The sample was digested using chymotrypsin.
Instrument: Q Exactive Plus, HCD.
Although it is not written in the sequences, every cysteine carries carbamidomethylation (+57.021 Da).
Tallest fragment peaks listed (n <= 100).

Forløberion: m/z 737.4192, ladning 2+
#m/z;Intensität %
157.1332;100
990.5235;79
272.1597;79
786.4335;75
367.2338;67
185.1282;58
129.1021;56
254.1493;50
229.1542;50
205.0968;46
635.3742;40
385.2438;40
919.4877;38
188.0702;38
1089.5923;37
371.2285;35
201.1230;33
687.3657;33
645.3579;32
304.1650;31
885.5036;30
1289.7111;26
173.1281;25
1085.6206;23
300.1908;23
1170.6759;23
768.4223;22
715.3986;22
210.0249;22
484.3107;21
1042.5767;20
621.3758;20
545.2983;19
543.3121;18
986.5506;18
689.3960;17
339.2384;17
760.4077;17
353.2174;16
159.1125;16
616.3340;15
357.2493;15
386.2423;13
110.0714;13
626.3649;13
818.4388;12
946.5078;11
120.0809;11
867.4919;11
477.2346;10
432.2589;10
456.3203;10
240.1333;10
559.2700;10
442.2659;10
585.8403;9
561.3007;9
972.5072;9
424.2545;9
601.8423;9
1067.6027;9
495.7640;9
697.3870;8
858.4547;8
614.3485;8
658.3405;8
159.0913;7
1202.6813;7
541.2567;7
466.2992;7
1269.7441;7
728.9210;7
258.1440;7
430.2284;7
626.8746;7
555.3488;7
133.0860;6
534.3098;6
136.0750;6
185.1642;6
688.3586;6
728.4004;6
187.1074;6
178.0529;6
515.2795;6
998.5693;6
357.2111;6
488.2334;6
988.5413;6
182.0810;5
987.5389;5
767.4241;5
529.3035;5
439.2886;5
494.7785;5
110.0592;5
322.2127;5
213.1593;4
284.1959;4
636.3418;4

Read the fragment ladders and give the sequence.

For the precursor at m/z 737.4192 in charge state 2+, the neutral mass is 1472.824 Da.

y fragments, read from the C-terminus, starting with one water and one proton (19.018):
y1 205.0968: +186.0790 = W
y2 304.1650: +99.0682 = V
y3 432.2589: +128.0939 = K
y4 561.3007: +129.0418 = E
y5 689.3960: +128.0953 = K
y6 818.4388: +129.0428 = E
y7 919.4877: +101.0489 = T
y8 990.5235: +71.0358 = A
y9 1089.5923: +99.0688 = V
y10 1202.6813: +113.0890 = L/I
y11 1289.7111: +87.0298 = S
Last y ion to MH+: 184.12 = a gap consistent with A + L/I

b ladder, starting at 1.007 for a proton, read from the N-terminus:
b2 185.1282: +184.1209 = a gap consistent with A + L/I
b3 272.1597: +87.0315 = S
b4 385.2438: +113.0841 = L/I
b5 484.3107: +99.0669 = V
b6 555.3488: +71.0381 = A
b 1042.5767: +487.2279 = a gap that this step does not resolve
b 1170.6759: +128.0992 = K
b 1269.7441: +99.0682 = V
From the last b ion to the whole peptide (MH+ - H2O): 186.08 = W

The steps fix [gap 184.1209]SLVATEKEKVW, where a mass stands for residues that they leave open. Each L may be isoleucine.

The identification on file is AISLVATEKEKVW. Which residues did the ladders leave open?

AI weighs 184.121, for the gap of 184.1209.
Total: 1472.824 Da calculated, 1472.824 Da from the precursor.

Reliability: 99%
Assignments: 157.1332 is a(2), 159.0913 is W immonium, 173.1281 is internal IS-CO, 185.1282 is b(2), 185.1642 is internal LV-CO, 201.1230 is internal IS, 205.0968 is y(1), 213.1593 is internal LV, 240.1333 is internal EK-H2O, 254.1493 is b(3)-H2O, 258.1440 is internal EK, 272.1597 is b(3), 284.1959 is internal LVA, 300.1908 is internal SLV, 304.1650 is y(2), 357.2111 is internal EKV, 357.2493 is a(4), 367.2338 is b(4)-H2O, 371.2285 is internal SLVA, 385.2438 is b(4), 386.2423 is internal KEK, 430.2284 is internal ATEK, 432.2589 is y(3), 456.3203 is a(5), 466.2992 is b(5)-H2O, 484.3107 is b(5), 488.2334 is internal TEKE, 495.7640 is y(8)^2, 515.2795 is internal EKEK, 545.2983 is y(9)^2, 555.3488 is b(6), 561.3007 is y(4), 585.8403 is b(11)^2, 601.8423 is y(10)^2, 626.3649 is b(12)-H2O^2, 635.3742 is b(12)^2, 645.3579 is y(11)^2, 689.3960 is y(5), 767.4241 is b(8)-H2O, 818.4388 is y(6), 919.4877 is y(7), 972.5072 is y(8)-H2O, 990.5235 is y(8), 1042.5767 is b(10), 1089.5923 is y(9), 1170.6759 is b(11), 1202.6813 is y(10), 1269.7441 is b(12), 1289.7111 is y(11)